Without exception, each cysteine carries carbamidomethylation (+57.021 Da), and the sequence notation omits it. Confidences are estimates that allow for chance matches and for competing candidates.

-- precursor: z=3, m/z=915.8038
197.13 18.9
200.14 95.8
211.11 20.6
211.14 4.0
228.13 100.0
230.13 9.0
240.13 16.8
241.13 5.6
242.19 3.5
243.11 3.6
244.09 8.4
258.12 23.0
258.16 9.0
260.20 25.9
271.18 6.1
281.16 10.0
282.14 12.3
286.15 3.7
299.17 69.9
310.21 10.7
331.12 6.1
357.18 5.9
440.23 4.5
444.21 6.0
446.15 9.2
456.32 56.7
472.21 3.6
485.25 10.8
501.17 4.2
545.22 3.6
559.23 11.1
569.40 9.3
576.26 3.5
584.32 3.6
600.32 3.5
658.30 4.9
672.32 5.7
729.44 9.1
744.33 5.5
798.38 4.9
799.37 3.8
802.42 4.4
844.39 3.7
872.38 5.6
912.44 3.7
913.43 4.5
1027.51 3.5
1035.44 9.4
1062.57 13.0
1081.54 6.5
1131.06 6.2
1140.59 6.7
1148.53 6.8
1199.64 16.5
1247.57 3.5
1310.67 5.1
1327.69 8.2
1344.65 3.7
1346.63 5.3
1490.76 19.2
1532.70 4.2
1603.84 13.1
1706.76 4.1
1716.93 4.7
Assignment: NLAWVDSDQLLYQHFWCLPVIK (prob. 99%)
Chemical formula: C130H189N31O33S
Share of listed intensity explained: 82%
Bonds covered: 14 of 21
Neutral mass: 2744.390 Da
Order not fixed by the main ion series: N1-L2, D6-Q9, F15-W16, P19-V20, I21-K22
Matched peaks: y2 (260.20) | y4 (456.32) | y5 (569.40) | y6 (729.44) | y8 (1062.57) | y9 (1199.64) | y9++ (600.32) | y10 (1327.69) | y11 (1490.76) | y12 (1603.84) | y12++ (802.42) | y13 (1716.93) | y17++ (1081.54) | y18++ (1131.06) | b2 (228.13) | b3 (299.17) | b4 (485.25) | b5 (584.32) | y2-H2O (242.19) | y10-NH3 (1310.67) | b2-NH3 (211.11) | b3-H2O (281.16) | b3-NH3 (282.14) | a2 (200.14) | a3 (271.18) | int. PV (197.13) | int. LP (211.14) | int. AW-CO (230.13) | int. DQ (244.09) | int. AW (258.12) | int. WV-CO (258.16) | int. WV (286.15) | int. LPV (310.21) | int. SDQ (331.12) | int. DQL (357.18) | int. SDQL (444.21) | int. DSDQ (446.15) | int. YQHF (576.26)

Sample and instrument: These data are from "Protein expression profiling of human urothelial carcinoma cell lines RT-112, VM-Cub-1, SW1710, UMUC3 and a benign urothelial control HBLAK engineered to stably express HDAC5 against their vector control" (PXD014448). The specimen is from Homo sapiens. Cleavage enzyme: trypsin. Acquisition details: instrument Q Exactive, fragmentation HCD.